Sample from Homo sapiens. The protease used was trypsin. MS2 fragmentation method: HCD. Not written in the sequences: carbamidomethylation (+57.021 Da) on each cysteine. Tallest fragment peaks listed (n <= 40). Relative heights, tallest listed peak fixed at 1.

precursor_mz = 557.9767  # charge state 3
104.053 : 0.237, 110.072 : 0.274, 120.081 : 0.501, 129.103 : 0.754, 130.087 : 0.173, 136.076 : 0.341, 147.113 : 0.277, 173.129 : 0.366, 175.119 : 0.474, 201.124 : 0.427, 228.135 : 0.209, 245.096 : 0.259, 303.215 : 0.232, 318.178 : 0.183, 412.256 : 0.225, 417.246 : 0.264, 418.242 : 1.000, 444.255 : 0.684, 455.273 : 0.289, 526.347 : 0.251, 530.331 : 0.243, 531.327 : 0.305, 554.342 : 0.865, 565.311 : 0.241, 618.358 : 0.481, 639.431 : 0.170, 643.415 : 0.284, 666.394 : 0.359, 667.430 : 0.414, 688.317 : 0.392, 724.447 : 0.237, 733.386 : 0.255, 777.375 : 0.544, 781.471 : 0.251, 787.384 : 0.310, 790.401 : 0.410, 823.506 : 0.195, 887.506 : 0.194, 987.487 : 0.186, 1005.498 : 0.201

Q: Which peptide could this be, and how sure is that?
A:
  RLQGVLGGTGDSLGVSR	almost certain

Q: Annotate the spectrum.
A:
175.119	y1
228.135	int. LGG
418.242	y4
455.273	b4
526.347	a5
531.327	y5
554.342	b5
618.358	y6
639.431	a6
667.430	b6
724.447	b7
733.386	y7
781.471	b8
790.401	y8
987.487	y11-H2O
1005.498	y11